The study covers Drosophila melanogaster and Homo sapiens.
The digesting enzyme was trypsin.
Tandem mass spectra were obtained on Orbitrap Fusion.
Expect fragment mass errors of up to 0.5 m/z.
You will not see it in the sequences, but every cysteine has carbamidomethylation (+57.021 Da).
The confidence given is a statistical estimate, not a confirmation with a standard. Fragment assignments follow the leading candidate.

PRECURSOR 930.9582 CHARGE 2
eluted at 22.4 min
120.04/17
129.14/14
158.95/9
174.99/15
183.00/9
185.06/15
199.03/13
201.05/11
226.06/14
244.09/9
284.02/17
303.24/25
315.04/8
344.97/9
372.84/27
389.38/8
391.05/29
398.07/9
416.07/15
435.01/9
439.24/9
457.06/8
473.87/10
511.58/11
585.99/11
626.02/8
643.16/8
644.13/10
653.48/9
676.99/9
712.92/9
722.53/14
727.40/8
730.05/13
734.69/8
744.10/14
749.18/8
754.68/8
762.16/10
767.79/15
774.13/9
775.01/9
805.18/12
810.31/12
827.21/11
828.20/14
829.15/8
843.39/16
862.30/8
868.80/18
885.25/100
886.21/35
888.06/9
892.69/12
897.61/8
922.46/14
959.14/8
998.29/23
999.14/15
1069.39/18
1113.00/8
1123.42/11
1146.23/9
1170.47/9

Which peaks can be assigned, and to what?
- F immonium, 120.04
- y(1), 174.99
- b(2), 244.09
- b(3), 391.05
- y(3)-H2O, 398.07
- y(3), 416.07
- y(5)-NH3, 643.16
- b(7)-H2O, 774.13
- y(7), 885.25
- y(7) isotope, 886.21
- y(8), 998.29
- y(8) isotope, 999.14
- y(9), 1069.39
- y(10), 1170.47

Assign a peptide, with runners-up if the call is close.
  ENFVNSTALPQEDLQR, 99%

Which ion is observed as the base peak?
Identity of m/z 885.25: y(7) - the last 7 residues (PQEDLQR), charge 1+.